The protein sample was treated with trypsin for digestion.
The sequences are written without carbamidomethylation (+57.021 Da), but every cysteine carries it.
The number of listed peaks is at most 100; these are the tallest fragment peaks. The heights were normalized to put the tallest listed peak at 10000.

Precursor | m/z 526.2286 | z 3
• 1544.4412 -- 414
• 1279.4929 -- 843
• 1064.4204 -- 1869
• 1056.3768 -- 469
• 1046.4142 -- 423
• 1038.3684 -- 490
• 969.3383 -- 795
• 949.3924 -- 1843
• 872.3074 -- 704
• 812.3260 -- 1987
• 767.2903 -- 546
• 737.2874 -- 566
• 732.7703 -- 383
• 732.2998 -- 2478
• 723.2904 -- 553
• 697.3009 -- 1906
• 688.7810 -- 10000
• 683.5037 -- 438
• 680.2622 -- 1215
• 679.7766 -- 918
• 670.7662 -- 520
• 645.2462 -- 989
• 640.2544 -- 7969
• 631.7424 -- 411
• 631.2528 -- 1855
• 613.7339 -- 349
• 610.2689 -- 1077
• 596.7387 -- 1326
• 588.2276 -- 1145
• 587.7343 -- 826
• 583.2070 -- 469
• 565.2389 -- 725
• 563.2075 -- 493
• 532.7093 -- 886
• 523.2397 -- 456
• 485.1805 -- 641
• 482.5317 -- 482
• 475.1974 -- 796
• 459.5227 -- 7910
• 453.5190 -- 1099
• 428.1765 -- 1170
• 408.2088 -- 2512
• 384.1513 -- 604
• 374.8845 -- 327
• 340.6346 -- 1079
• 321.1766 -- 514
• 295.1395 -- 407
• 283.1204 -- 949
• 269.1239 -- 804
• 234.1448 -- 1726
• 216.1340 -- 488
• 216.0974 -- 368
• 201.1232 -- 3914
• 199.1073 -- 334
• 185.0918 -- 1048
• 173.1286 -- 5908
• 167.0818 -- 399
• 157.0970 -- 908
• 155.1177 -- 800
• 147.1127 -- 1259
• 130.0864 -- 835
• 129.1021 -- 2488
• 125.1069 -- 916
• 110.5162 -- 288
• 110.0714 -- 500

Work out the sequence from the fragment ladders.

The uncharged mass of the precursor at m/z 526.2286 (3+) is 1575.664 Da.

y-ion ladder, read starting at the C-terminus, from H2O plus a proton (19.018):
y1 147.1127: +128.0949 = K
y2 234.1448: +87.0321 = S
y3 321.1766: +87.0318 = S
y4 408.2088: +87.0322 = S
y5 523.2397: +115.0309 = D
y6 610.2689: +87.0292 = S
y7 697.3009: +87.0320 = S
y8 812.3260: +115.0251 = D
y9 949.3924: +137.0664 = H
y10 1064.4204: +115.0280 = D
y12 1279.4929: +215.0725 = a gap consistent with N + T, or Q + S
From the last y ion to the whole peptide (MH+): 297.18 = a gap, left open

Partial sequence: (297.18 Da)(215.0725 Da)DHDSSDSSSK.

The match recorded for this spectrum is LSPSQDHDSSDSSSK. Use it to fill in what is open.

297.18 Da is LSP, whose residues add up to 297.169.
215.0725 Da is SQ, whose residues add up to 215.091.
Total: 1575.665 Da calculated, 1575.664 Da from the precursor.

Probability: 99%
Peak annotations:
688.78 y13^2+
640.25 y12^2+
459.52 y13^3+
173.13 a2
201.12 b2
408.21 y4
129.10 y1-H2O
732.30 y14^2+
812.33 y8
697.30 y7
1064.42 y10
631.25 y12-H2O^2+
949.39 y9
234.14 y2
596.74 y11^2+
147.11 y1
680.26 int. PSQDHD
428.18 int. PSQD
588.23 y11-NH3^2+
610.27 y6
185.09 int. SP
679.78 y13-H2O^2+
157.10 int. SP-CO
532.71 y10^2+
1279.49 y12
130.09 y1-NH3
587.73 y11-H2O^2+
475.20 y9^2+
565.24 int. PSQDH
723.29 y14-H2O^2+
321.18 y3
110.07 imm. H
216.13 y2-H2O
523.24 y5
631.74 y12-NH3^2+
167.08 int. SP-H2O
216.10 int. SQ